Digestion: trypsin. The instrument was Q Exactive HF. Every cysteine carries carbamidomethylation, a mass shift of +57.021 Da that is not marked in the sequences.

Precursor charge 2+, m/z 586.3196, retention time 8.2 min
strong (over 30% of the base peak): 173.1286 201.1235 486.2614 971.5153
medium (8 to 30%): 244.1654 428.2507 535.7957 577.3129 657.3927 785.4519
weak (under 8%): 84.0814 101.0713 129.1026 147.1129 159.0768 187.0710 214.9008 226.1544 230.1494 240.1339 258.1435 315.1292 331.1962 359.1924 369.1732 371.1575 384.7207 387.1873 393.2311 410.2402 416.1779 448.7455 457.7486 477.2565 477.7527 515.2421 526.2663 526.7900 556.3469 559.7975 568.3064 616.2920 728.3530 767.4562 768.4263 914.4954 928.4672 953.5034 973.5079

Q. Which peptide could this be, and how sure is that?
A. TVGEQTKPSPK
Conf.: near certain, 99%

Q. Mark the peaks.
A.
84.08 → immonium K-NH3
101.07 → immonium Q
129.10 → y1-H2O+
147.11 → y1+
159.08 → internal GE-CO
173.13 → a2+
187.07 → internal GE
201.12 → b2+
226.15 → y2-H2O+
230.15 → a3+
240.13 → b3-H2O+
244.17 → y2+
258.14 → b3+
315.13 → internal GEQ
331.20 → y3+
359.19 → a4+
369.17 → b4-H2O+
387.19 → b4+
393.23 → y7++
410.24 → y4-H2O+
416.18 → internal GEQT
428.25 → y4+
448.75 → y8-H2O++
457.75 → y8++
477.26 → y9-H2O++
477.75 → y9-NH3++
486.26 → y9++
515.24 → b5+
526.79 → y10-H2O++
535.80 → y10++
556.35 → y5+
577.31 → prec-H2O++
616.29 → b6+
657.39 → y6+
768.43 → y7-NH3+
785.45 → y7+
914.50 → y8+
928.47 → b9+
953.50 → y9-H2O+
971.52 → y9+

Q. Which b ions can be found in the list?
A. b2, b3, b4, b5, b6 and b9.

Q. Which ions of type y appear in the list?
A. y1, y2, y3, y4, y5, y6, y7, y8, y9 and y10.

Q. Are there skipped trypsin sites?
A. None.

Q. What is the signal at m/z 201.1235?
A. m/z 201.1235 is identified as b2+, representing the first 2 residues (TV), charge 1+.